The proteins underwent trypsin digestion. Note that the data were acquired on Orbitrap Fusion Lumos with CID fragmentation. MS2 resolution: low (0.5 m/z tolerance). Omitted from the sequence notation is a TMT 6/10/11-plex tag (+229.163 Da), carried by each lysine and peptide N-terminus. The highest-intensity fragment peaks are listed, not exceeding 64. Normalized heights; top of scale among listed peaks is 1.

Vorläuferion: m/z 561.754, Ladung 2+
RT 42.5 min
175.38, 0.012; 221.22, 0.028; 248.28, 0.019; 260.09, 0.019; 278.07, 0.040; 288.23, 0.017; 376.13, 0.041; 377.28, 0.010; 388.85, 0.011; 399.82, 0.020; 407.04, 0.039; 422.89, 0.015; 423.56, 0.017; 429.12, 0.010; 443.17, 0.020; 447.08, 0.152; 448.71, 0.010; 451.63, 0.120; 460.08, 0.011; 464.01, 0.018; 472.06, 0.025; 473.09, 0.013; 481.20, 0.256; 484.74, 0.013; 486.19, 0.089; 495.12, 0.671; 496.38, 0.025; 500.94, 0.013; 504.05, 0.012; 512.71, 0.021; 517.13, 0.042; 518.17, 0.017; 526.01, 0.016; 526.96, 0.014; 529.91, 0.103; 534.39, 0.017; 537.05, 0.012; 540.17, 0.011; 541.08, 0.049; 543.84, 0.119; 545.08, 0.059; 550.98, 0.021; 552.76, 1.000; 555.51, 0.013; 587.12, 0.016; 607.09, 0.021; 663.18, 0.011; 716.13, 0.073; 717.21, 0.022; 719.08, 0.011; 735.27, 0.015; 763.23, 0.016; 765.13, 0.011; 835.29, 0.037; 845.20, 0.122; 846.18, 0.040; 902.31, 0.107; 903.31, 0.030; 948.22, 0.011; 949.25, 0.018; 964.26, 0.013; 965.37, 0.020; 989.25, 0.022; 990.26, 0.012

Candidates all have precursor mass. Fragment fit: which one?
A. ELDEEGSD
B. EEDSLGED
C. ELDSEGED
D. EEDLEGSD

A: ELDEEGSD. Matched b and y fragment ions: 9 for A, 1 for B, 4 for C and 7 for D.

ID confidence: firm
Annotation:
552.76: parent-H2O^2
845.20: b5
902.31: b6
716.13: b4
278.07: y3
846.18: b5+i
407.04: y4
903.31: b6+i
472.06: b2
989.25: b7
717.21: b4+i
990.26: b7+i